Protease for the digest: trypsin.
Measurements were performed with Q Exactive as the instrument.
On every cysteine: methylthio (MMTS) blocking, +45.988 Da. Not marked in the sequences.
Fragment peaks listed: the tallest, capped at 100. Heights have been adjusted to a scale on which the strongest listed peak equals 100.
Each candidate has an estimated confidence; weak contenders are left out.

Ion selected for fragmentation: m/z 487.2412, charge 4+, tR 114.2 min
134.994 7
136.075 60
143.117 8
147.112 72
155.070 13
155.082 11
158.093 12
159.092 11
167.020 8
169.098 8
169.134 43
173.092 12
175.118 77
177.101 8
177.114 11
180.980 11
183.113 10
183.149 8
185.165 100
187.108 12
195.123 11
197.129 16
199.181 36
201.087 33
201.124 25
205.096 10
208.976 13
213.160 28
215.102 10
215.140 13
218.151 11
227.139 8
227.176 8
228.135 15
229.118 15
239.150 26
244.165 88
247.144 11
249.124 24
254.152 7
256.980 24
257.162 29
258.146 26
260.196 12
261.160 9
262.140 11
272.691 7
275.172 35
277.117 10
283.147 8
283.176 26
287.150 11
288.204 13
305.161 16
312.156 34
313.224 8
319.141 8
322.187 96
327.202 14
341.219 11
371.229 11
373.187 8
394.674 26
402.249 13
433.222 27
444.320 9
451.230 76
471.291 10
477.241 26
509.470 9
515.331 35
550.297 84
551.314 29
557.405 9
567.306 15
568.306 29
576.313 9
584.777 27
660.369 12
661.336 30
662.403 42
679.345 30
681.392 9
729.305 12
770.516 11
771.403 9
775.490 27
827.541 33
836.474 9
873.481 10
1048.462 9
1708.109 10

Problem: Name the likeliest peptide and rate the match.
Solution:
- FEEHWKPVDVEVEFR (99%)

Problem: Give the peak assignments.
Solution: 158.093 is y1-NH3; 159.092 is imm. W; 175.118 is y1; 249.124 is a2; 277.117 is b2; 305.161 is y2-NH3; 312.156 is internal PVD; 322.187 is y2; 433.222 is y3-H2O; 451.230 is y3; 550.297 is y4; 584.777 is b9^2; 661.336 is y5-H2O; 679.345 is y5; 729.305 is b5

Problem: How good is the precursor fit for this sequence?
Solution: Theoretical m/z = 487.2415, thus error = -0.7 ppm.

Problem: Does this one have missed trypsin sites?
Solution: No site was missed.